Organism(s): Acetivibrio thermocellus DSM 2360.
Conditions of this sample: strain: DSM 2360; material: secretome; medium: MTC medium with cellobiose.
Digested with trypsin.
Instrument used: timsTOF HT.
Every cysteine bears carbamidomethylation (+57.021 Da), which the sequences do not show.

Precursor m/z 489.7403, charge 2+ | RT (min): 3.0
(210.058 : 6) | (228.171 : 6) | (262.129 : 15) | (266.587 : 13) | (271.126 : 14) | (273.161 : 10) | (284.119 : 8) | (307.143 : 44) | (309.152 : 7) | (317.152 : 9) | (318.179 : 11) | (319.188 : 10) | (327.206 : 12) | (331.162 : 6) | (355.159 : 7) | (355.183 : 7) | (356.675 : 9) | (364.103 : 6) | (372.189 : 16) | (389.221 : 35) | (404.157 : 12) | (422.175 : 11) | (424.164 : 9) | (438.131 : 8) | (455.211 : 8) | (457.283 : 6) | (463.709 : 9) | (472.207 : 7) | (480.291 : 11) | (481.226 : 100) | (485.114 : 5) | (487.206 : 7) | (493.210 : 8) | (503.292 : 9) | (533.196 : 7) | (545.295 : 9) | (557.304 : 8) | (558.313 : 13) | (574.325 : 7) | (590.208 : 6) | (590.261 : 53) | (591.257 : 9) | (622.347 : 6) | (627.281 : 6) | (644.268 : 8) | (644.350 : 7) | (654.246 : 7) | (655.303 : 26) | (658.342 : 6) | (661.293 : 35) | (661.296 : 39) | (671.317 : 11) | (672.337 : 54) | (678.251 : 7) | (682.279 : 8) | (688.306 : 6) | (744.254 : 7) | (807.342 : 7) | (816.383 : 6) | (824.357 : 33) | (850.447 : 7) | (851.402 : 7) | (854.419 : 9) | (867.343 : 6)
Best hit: [Delta:H(2)C(2)]-KYAPADCK
Posterior probability: 0.90
Monoisotopic mass: 977.4641 Da
Bond coverage: 6 of 7
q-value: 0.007
Protein: Beta-xylanase (Cthe_1838, A3DGI0)
Taxon: Acetivibrio thermocellus
Ions assigned: 307.143 is y2, 422.175 is y3, 493.210 is y4, 590.261 is y5, 661.296 is y6, 824.357 is y7, 318.179 is b2, 389.221 is b3, 557.304 is b5, 672.337 is b6, 404.157 is y3-H2O, 644.268 is y6-NH3, 807.342 is y7-NH3, 372.189 is b3-NH3, 655.303 is b6-NH3, 481.226 is p-NH3²⁺, 355.159 is int APAD